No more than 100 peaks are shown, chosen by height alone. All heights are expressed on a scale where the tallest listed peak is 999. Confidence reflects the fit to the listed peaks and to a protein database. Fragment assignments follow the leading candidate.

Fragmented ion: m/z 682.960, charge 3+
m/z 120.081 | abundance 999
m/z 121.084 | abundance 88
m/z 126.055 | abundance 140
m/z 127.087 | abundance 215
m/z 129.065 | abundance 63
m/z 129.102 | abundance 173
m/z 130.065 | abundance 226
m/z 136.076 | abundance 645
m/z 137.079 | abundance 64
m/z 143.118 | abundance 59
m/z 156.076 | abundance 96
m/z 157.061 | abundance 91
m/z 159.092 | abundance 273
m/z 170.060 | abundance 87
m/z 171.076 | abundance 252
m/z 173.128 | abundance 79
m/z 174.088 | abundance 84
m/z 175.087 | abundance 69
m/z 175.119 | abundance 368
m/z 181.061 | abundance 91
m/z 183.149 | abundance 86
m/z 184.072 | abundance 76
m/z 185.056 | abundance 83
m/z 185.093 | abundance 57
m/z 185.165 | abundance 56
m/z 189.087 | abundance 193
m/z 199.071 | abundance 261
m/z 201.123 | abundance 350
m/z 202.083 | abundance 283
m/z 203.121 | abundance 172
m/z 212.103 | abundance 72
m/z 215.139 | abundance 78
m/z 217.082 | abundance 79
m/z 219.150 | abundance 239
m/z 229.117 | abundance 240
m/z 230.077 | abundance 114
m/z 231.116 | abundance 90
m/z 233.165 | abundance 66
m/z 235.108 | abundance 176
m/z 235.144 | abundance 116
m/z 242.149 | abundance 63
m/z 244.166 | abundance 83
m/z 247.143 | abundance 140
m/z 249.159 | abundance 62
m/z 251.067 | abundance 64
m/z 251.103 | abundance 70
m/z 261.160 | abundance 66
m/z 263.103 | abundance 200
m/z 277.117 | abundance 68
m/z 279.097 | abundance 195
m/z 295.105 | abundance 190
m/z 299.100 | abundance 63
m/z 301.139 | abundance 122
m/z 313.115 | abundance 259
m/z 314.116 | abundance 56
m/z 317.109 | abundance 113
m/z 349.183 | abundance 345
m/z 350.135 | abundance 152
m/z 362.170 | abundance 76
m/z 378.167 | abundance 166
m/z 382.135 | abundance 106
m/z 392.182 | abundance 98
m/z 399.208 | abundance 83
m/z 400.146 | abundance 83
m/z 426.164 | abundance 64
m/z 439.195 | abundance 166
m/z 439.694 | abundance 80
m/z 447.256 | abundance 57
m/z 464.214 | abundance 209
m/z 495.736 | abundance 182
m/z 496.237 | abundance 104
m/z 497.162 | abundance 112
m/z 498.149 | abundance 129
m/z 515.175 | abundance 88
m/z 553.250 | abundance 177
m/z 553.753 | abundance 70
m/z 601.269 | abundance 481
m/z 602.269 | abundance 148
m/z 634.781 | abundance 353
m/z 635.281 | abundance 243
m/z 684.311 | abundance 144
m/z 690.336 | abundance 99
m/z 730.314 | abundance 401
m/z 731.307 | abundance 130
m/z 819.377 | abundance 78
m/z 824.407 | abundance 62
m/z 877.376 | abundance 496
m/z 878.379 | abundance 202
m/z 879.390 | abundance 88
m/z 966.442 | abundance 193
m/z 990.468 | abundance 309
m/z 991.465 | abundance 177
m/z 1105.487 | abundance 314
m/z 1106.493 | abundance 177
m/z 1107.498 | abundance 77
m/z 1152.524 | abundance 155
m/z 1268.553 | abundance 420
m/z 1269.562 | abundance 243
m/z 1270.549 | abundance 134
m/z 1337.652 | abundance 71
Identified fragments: y1+ at 175.119, y3+ at 349.183, y4+ at 464.214, y5+ at 601.269, y5++ at 301.139, y6+ at 730.314, y7+ at 877.376, y7++ at 439.195, y8+ at 990.468, y8++ at 495.736, y9+ at 1105.487, y9++ at 553.250, y10+ at 1268.553, y10++ at 634.781, b2+ at 217.082, b2-H2O+ at 199.071, b3-H2O+ at 313.115, b4-H2O+ at 400.146, b5-H2O+ at 515.175, a2+ at 189.087, internal SN-CO at 174.088, internal SN-H2O at 184.072, internal DL-CO at 201.123, internal SN at 202.083, internal FV-CO at 219.150, internal DL at 229.117, internal LF-CO at 233.165, internal DF-CO at 235.108, internal FV at 247.143, internal YD-CO at 251.103, internal LF at 261.160, internal DF at 263.103, internal FE at 277.117, internal YD at 279.097, internal NSD-H2O at 299.100, internal NSD at 317.109, internal SDF at 350.135, internal DFV at 362.170, internal VYD at 378.167, internal EHD at 382.135, internal YDL at 392.182, immonium F at 120.081, immonium Y at 136.076, immonium F M+1 at 121.084, immonium Y M+1 at 137.079, b3-H2O+ M+1 at 314.116, y7++ M+1 at 439.694, y8++ M+1 at 496.237, y9++ M+1 at 553.753, y5+ M+1 at 602.269, y10++ M+1 at 635.281, y7+ M+1 at 878.379, y7+ M+2 at 879.390, y8+ M+1 at 991.465, y9+ M+1 at 1106.493, y9+ M+2 at 1107.498, y10+ M+1 at 1269.562
ID: ESNSDFVYDLFEHDSSR
Match confidence: almost certain, 99%
Mods: none; Chemical formula: C88H123N23O34; Calculated mass: 2045.8603 Da; Share of listed intensity explained: 71%; Bond coverage: 10 of 16; From protein: Myosin VIIa (PTSG_00762, F2TXE3); Protein's organism: Salpingoeca rosetta

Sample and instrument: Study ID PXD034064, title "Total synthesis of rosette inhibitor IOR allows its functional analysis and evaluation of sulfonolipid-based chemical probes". Proteins were digested with trypsin.